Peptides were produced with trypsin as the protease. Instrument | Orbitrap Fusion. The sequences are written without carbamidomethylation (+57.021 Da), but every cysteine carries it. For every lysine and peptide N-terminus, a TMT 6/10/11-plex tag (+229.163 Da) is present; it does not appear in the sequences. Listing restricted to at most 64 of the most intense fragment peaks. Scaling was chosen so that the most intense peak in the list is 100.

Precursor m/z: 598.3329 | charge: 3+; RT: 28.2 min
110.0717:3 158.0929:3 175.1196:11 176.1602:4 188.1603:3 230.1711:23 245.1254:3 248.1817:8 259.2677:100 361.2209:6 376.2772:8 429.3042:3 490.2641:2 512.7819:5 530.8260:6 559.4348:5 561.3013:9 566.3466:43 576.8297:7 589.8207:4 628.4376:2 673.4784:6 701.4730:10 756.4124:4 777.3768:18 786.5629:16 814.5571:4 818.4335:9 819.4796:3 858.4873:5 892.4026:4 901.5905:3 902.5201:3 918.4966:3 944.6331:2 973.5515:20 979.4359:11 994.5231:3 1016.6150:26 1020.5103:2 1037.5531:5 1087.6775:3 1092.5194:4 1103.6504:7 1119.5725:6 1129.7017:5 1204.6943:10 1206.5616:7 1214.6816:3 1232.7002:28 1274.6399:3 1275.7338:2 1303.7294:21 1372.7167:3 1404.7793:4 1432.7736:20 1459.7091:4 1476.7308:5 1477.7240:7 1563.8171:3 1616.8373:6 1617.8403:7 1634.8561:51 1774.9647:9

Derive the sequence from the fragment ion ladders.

Precursor (3+) at m/z 598.3329: neutral mass 1791.977 Da.

y series, read from the C-terminus, beginning at water plus a proton (19.018):
y1 175.1196: +156.1018 = R
y3 361.2209: +186.1013 = a gap consistent with S + V
y4 490.2641: +129.0432 = E
y5 561.3013: +71.0372 = A
y7 777.3768: +216.0755 = a gap consistent with D + T, or E + S
y8 892.4026: +115.0258 = D
y9 979.4359: +87.0333 = S
y10 1092.5194: +113.0835 = L/I
y11 1206.5616: +114.0422 = N
Intact peptide (MH+) less the final y ion: 586.42 = K(+229.16) with the terminal +229.16

The b-ion series, read from the N-terminus, with a start of 1.007 (one proton):
b2 701.4730: +700.4657 = a gap consistent with K(+229.16) + N, after taking off the terminal +229.16
b3 814.5571: +113.0841 = L/I
b4 901.5905: +87.0334 = S
b5 1016.6150: +115.0245 = D
b6 1103.6504: +87.0354 = S
b7 1232.7002: +129.0498 = E
b8 1303.7294: +71.0292 = A
b9 1432.7736: +129.0442 = E
Between the last b ion and the whole peptide (MH+ - H2O): 342.20 = a gap consistent with R + W

Partial sequence: KNLSDSEAE<gap 186.1013>R. I and L are not distinguished.

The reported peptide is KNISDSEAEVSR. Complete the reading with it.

VS accounts for the 186.1013 gap (calc. 186.100).
Peptide mass: 1791.973 Da (calculated).

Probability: 0.99
Fragment matches: {"y1-NH3": 158.0929, "y1": 175.1196, "whole tag": 230.1711, "y2-NH3": 245.1254, "y3": 361.2209, "y4": 490.2641, "a1": 559.4348, "y5": 561.3013, "a2": 673.4784, "b2": 701.4730, "y7": 777.3768, "a3": 786.5629, "b3": 814.5571, "y8": 892.4026, "b4": 901.5905, "y9": 979.4359, "b5": 1016.6150, "y10": 1092.5194, "b6": 1103.6504, "a7": 1204.6943, "y11": 1206.5616, "b7-H2O": 1214.6816, "b7": 1232.7002, "a8": 1275.7338, "b8": 1303.7294, "a9": 1404.7793, "b9": 1432.7736}